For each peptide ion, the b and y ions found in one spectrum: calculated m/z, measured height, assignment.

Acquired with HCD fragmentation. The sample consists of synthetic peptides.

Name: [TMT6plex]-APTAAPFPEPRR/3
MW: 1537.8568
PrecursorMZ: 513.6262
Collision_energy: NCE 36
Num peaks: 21
175.1190 62 y1
214.6400 33 y3^2
301.2073 24 b1
327.6877 37 y5^2
398.2601 1 b2
401.2219 4 y6^2
428.2728 23 y3
449.7483 25 y7^2
485.2669 6 y8^2
499.3078 16 b3
520.7855 2 y9^2
557.3154 4 y4
570.3448 71 b4
619.8356 21 y11^2
641.3820 100 b5
654.3682 47 y5
738.4348 1 b6
801.4366 9 y6
885.5032 9 b7
898.4894 18 y7
1111.5985 5 b9

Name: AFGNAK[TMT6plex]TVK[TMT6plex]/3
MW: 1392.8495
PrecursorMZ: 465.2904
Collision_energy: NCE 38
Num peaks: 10
219.1128 14 b2
276.1343 3 b3
376.2757 63 y1
467.3285 34 y4^2
475.3441 20 y2
502.8470 28 y5^2
559.8685 17 y6^2
576.3918 33 y3
588.3793 100 y7^2
661.9135 4 y8^2

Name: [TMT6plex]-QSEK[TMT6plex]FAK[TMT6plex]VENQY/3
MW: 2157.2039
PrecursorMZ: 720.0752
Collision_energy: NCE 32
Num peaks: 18
310.1397 10 y2
358.2288 48 b1
445.2608 16 b2
466.2843 52 b4^2
539.8185 24 b5^2
574.3034 40 b3
575.3370 19 b6^2
753.9660 39 b7^2
792.9611 44 y9^2
803.5002 13 b8^2
857.4824 15 y10^2
868.0215 42 b9^2
900.9985 100 y11^2
925.0430 45 b10^2
931.5613 23 b4
1009.5516 39 y6
1080.5887 24 y7
1227.6571 16 y8

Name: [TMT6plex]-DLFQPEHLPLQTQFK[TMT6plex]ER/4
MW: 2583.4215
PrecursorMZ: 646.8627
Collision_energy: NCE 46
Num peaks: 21
175.1190 19 y1
304.1616 2 y2
345.1971 72 b1
458.2812 100 b2
468.7769 1 y5^2
519.3007 3 y6^2
548.7849 3 b7^2
583.3300 5 y7^2
605.3496 67 b3
661.4194 2 y3
688.3984 16 y9^2
733.4082 51 b4
744.9404 2 y10^2
808.4879 3 y4
830.4610 2 b5
936.5464 2 y5
959.5035 13 b6
1037.5941 4 y6
1165.6527 2 y7
1278.7367 2 y8
1375.7896 4 y9

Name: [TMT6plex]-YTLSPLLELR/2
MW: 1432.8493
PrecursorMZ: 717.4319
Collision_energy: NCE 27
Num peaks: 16
175.1190 33 y1
288.2030 100 y2
393.2336 33 b1
417.2456 3 y3
494.2812 14 b2
530.3297 2 y4
607.3653 16 b3
694.3973 28 b4
740.4665 13 y6
827.4985 14 y7
904.5341 13 b6
940.5826 10 y8
1017.6182 11 b7
1041.6302 23 y9
1146.6608 47 b8
1259.7449 11 b9

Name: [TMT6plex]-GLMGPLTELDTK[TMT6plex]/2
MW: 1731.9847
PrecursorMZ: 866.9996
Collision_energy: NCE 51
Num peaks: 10
287.1917 100 b1
376.2757 12 y1
400.2757 55 b2
477.3234 18 y2
531.3162 27 b3
588.3377 27 b4
592.3503 4 y3
685.3904 2 b5
798.4745 3 b6
899.5222 1 b7

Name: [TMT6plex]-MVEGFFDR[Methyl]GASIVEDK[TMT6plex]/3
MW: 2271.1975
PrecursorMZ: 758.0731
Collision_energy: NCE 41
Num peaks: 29
360.2105 1 y4^2
361.2107 69 b1
376.2757 100 y1
460.2791 32 b2
491.3027 27 y2
589.3217 29 b3
609.3562 30 y9^2
613.3155 4 b8^2
620.3453 35 y3
641.8262 2 b9^2
646.3431 28 b4
677.3448 2 b10^2
719.4137 32 y4
720.8608 8 b11^2
777.4028 4 b12^2
793.4116 32 b5
826.9370 3 b13^2
832.4977 9 y5
842.4488 18 y13^2
891.4583 7 b14^2
906.9701 6 y14^2
919.5298 12 y6
940.4800 11 b6
948.9718 14 b15^2
956.5043 8 y15^2
990.5669 5 y7
1047.5884 15 y8
1055.5070 26 b7
1626.8689 2 y12

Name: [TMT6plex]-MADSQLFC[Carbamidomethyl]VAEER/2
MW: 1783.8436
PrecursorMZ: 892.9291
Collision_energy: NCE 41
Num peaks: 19
175.1190 100 y1
304.1616 85 y2
361.2107 57 b1
432.2478 27 b2
433.2041 7 y3
504.2412 16 y4
547.2748 97 b3
603.3097 11 y5
634.3068 26 b4
762.3654 92 b5
875.4494 48 b6
910.4088 11 y7
1022.5178 14 b7
1023.4928 15 y8
1151.5514 3 y9
1182.5485 6 b8
1238.5834 31 y10
1353.6104 4 y11
1424.6475 6 y12